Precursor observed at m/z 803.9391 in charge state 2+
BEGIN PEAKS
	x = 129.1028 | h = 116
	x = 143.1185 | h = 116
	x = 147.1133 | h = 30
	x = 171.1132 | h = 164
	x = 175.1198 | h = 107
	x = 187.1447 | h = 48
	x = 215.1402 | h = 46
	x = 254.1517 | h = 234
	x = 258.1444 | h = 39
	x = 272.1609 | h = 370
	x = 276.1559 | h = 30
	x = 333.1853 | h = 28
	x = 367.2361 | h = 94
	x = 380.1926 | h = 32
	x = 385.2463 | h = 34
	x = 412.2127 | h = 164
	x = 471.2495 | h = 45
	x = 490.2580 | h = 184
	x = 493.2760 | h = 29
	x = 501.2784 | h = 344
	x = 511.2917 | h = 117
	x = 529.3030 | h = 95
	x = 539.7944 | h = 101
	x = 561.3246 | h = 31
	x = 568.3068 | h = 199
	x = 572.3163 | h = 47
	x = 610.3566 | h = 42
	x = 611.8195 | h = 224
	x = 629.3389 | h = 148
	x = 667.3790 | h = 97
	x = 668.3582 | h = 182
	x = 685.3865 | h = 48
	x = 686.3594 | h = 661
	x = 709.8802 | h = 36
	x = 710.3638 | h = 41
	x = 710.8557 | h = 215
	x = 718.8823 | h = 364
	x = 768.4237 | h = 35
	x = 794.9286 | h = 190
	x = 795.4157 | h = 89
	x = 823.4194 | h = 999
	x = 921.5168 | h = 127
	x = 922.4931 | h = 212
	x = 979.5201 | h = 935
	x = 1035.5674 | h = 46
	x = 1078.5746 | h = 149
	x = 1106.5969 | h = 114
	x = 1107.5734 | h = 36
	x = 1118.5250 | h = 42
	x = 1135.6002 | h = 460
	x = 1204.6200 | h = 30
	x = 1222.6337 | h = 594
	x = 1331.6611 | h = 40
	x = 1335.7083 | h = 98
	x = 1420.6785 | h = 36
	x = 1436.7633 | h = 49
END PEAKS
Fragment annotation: 175.1198 y1, 333.1853 y3, 501.2784 y5, 572.3163 y6, 629.3389 y7, 686.3594 y8, 823.4194 y9, 412.2127 y9^2+, 922.4931 y10, 979.5201 y11, 490.2580 y11^2+, 1078.5746 y12, 539.7944 y12^2+, 1135.6002 y13, 568.3068 y13^2+, 1222.6337 y14, 611.8195 y14^2+, 1335.7083 y15, 668.3582 y15^2+, 1436.7633 y16, 718.8823 y16^2+, 768.4237 y17^2+, 171.1132 b2, 272.1609 b3, 385.2463 b4, 529.3030 b6, 685.3865 b8, 921.5168 b10, 1035.5674 b12, 1106.5969 b13, 1204.6200 y14-H2O, 709.8802 y16-H2O^2+, 710.3638 y16-NH3^2+, 254.1517 b3-H2O, 367.2361 b4-H2O, 511.2917 b6-H2O, 610.3566 b7-H2O, 667.3790 b8-H2O, 143.1185 a2, 794.9286 precursor-H2O^2+, 795.4157 precursor-NH3^2+, 187.1447 int TL-CO, 215.1402 int TL, 258.1444 int LSG
Suggested sequence: AVTLSGVGVHGGAPASAR
P(correct): 0.99
Formula: C68H115N23O22
Calculated monoisotopic mass: 1605.8587 Da
Intensity explained: 93%
Bonds covered: 15 of 17
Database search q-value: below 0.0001
Species: Brucella abortus
Precursor neutral mass: 1605.864 Da
Residues whose order the peaks leave open: P14-A15, S16-A17

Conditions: In terms of species, the sample is from Brucella abortus. Conditions of this sample: strain: 104-M; material: cells. The proteins underwent trypsin digestion. The experiment used Q Exactive as its mass spectrometer.